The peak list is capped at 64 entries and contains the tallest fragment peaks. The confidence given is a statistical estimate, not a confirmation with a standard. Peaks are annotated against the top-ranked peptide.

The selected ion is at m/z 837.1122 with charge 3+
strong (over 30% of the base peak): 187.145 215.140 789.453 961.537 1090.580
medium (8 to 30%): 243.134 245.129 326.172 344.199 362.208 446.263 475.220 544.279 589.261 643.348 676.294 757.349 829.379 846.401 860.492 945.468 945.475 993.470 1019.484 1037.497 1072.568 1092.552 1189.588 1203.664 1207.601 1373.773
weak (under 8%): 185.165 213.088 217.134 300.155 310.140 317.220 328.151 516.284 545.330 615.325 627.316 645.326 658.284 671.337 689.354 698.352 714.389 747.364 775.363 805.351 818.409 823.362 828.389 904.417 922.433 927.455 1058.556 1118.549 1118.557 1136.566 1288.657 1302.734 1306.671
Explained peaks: 317.220 y3, 446.263 y4, 545.330 y5, 789.453 y7, 860.492 y8, 961.537 y9, 1090.580 y10, 1203.664 y11, 1302.734 y12, 1373.773 y13, 215.140 b2, 362.208 b3, 689.354 b6, 1037.497 b9, 1136.566 b10, 1207.601 b11, 1306.671 b12, 1072.568 y10-H2O, 344.199 b3-H2O, 671.337 b6-H2O, 818.409 b7-H2O, 1019.484 b9-H2O, 1118.549 b10-H2O, 1189.588 b11-H2O, 1288.657 b12-H2O, 187.145 a2, 217.134 internal FP-CO, 243.134 internal IE, 245.129 internal FP, 300.155 internal VEA, 310.140 internal PTE-H2O, 328.151 internal PTE, 475.220 internal FPTE, 544.279 internal PFVEA, 589.261 internal PTEFN, 643.348 internal PFVEAV, 676.294 internal PTEFNS
ID: TLFPTEFNSVAVIETAPFVEAVK 99%
Monoisotopic mass: 2508.3152 Da
Intensity explained: 75%
Cleavages seen: 14 of 22
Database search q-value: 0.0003
Neutral mass: 2508.315 Da
Order taken from the database: T1-L2, P4-E6, F7-S9, P17-F18, A21-K23

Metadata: The sample analysed here came from Streptomyces rimosus subsp. rimosus. Recorded for this sample: material: cells. Protease used: trypsin. Spectra from Q Exactive HF. Processing: isotope clusters collapsed and converted to charge 1; other peaks left as measured.